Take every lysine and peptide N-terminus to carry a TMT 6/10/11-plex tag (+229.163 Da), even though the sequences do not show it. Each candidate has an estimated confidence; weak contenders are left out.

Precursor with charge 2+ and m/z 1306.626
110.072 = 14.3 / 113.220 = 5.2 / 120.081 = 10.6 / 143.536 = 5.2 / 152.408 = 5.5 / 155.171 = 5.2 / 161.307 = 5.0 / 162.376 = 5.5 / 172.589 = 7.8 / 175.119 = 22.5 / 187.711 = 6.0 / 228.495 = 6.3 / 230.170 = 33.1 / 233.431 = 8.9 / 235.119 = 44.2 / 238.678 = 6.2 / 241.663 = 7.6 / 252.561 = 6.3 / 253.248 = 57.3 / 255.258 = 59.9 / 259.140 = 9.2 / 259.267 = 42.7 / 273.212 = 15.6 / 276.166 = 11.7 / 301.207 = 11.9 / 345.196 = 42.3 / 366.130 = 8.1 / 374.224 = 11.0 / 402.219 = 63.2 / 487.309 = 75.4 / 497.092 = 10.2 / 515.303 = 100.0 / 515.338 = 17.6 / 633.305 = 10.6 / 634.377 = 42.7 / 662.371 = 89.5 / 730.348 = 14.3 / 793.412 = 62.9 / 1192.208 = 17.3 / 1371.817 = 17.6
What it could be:
#1 DGIFMPHWNMNANSVMYVTR (0.90)
Mods: only the fixed ones
Formula: C113[13C]4H175N30[15N]O31S3
Calculated mass: 2611.2337 Da
Share of listed intensity explained: 63%
Cleavages seen: 7 of 19
Taxon: Pisum sativum
Fragment matches: 515.303 b3, 662.371 b4, 487.309 a3, 402.219 b2, 793.412 b5, 235.119 internal-PH, 634.377 a4, 345.196 b1, 230.170 tag ion, 175.119 y1, 110.072 imm H, 276.166 y2, 374.224 a2, 120.081 imm F, 259.140 y2-NH3

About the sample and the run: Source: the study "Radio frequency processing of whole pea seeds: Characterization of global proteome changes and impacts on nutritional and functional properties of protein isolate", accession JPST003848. Sample origin: Lathyrus oleraceus subsp. oleraceus. Experimental condition: material: seed protein isolate. Enzyme used for proteolysis: trypsin. Tandem mass spectra were obtained on Q Exactive.